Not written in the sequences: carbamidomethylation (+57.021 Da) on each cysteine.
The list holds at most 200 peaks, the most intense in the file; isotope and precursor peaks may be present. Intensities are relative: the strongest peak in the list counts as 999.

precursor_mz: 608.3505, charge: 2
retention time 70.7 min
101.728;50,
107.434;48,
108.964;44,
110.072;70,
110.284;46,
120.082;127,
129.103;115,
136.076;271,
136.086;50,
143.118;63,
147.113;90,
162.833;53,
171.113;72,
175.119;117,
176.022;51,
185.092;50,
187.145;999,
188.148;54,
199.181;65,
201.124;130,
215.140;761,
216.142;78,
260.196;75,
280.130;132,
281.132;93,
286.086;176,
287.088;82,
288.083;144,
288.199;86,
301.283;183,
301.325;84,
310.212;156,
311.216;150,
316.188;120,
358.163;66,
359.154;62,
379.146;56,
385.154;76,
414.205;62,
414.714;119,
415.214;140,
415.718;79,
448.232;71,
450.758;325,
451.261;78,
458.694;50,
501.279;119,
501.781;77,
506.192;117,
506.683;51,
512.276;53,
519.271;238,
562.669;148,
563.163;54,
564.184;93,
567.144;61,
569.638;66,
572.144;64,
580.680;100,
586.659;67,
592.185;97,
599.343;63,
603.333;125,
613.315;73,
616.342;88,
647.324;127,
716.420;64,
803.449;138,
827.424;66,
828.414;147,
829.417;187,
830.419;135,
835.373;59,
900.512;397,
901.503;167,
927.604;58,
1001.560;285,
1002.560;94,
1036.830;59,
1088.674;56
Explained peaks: 129.103 -> y1-H2O | 147.113 -> y1 | 187.145 -> a2 | 188.148 -> a2 isotope | 215.140 -> b2 | 216.142 -> b2 isotope | 260.196 -> y2 | 316.188 -> b3 | 358.163 -> DEL internal | 450.758 -> y8++ | 451.261 -> y8++ isotope | 501.279 -> y9++ | 501.781 -> y9++ isotope | 512.276 -> PSLVD internal | 599.343 -> precursor-H2O++ | 603.333 -> y5 | 716.420 -> y6 | 803.449 -> y7 | 900.512 -> y8 | 1001.560 -> y9 | 1002.560 -> y9 isotope
Likeliest peptide: TITPSLVDELK
Match confidence: 99%
Alternatives: none
Mods: none
Formula: C54H94N12O19
Theoretical neutral mass: 1214.6758 Da
Precursor mass error: +8.7 ppm
Matched intensity: 42%
Measured neutral mass: 1214.686 Da

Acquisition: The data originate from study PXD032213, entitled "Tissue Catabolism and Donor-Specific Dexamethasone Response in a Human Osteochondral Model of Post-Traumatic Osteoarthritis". Organism(s): Homo sapiens. Sample details: material: articular cartilage; clinical group: normal (Collins grade 0-1); treatment: no treatment; time: 21 days culture; medium: low-glucose phenol red-free DMEM. Digestion enzyme: trypsin. These are HCD spectra acquired on Q Exactive HF-X.